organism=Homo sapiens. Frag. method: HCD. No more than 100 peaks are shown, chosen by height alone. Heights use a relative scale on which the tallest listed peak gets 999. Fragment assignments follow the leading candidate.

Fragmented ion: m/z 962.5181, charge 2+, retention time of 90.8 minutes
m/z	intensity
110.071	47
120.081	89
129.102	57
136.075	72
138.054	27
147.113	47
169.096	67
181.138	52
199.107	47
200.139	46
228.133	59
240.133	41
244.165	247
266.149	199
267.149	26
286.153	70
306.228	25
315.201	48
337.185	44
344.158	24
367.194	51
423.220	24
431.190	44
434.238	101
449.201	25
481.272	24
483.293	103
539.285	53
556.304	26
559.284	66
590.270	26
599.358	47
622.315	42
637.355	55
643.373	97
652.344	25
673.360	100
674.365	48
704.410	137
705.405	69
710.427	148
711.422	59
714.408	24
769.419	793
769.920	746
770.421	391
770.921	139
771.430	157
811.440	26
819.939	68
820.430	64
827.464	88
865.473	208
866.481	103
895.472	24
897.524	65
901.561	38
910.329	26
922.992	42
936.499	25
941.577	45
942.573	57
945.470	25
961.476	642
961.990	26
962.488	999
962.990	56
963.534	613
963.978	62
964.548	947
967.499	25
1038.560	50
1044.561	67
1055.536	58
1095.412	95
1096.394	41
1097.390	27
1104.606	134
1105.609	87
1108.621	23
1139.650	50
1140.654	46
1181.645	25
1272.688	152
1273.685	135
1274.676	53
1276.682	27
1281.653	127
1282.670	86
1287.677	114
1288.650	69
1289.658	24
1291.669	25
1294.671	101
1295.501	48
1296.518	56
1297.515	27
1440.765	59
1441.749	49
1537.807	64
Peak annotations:
y(1) 147.113
y(2) 244.165
y(3) 315.201
y(5) 483.293
y(9) 865.473
y(10) 936.499
y(12) 1104.606
y(14) 1272.688
y(16) 1440.765
y(17) 1537.807
y(17)²⁺ 769.419
y(18)²⁺ 819.939
b(2) 286.153
b(6) 652.344
b(8) 820.430
b(15) 1441.749
y(1)-H2O 129.102
y(18)-NH3²⁺ 811.440
int APA 240.133
int PPA 266.149
int PAPA 337.185
int TPPA 367.194
int PPAPA 434.238
int PPA isotope 267.149
y(17)²⁺ isotope 769.920
y(17)²⁺ 2nd isotope 770.421
y(17)²⁺ 3rd isotope 770.921
y(9) isotope 866.481
y(12) isotope 1105.609
y(14) isotope 1273.685
Leading candidate: VWTPPAPAPAAPPSTPAAPK, 0.99
Molecular formula: C91H138N22O24; Precursor mass error: -2.0 ppm; Explained intensity: 39%; Protein match: Reticulon-4 (RTN4, Q9NQC3); Location: 158-177; Species: Homo sapiens; Neutral mass: 1923.022 Da